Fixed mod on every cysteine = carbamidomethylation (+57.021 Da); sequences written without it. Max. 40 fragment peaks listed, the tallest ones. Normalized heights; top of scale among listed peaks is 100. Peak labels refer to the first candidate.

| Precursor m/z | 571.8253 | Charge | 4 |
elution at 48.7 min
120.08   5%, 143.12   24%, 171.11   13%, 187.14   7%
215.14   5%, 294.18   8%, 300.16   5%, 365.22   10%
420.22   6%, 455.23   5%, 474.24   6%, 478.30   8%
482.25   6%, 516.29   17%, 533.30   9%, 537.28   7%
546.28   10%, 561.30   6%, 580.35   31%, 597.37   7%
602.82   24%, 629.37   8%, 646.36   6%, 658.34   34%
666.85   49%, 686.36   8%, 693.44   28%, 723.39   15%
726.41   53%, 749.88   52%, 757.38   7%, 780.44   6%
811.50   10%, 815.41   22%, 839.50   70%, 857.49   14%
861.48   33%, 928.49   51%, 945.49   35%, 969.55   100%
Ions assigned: 482.25 = y8++; 546.28 = y9++; 602.82 = y10++; 666.85 = y11++; 723.39 = y12++; 597.37 = b5; 726.41 = b6; 839.50 = b7; 945.49 = y8-H2O; 537.28 = y9-H2O++; 658.34 = y11-NH3++; 120.08 = b2-NH3++; 580.35 = b5-NH3; 811.50 = a7; 143.12 = int GL-CO; 171.11 = int GL
Top candidate: VRDLLELIQLQGLSDRYPR (confidence 0.90)
PTMs: none
Elemental formula: C101H170N30O30
Share of listed intensity explained: 48%
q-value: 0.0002
Observed mass: 2283.272 Da
Order not fixed by the main ion series: V1-L5, G12-R19

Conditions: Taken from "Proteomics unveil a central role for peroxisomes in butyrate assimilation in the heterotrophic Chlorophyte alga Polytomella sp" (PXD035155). Species sampled: Polytomella sp. SAG 198.80. Proteolysis: trypsin. The mass spectrometer used for acquisition was Q Exactive HF.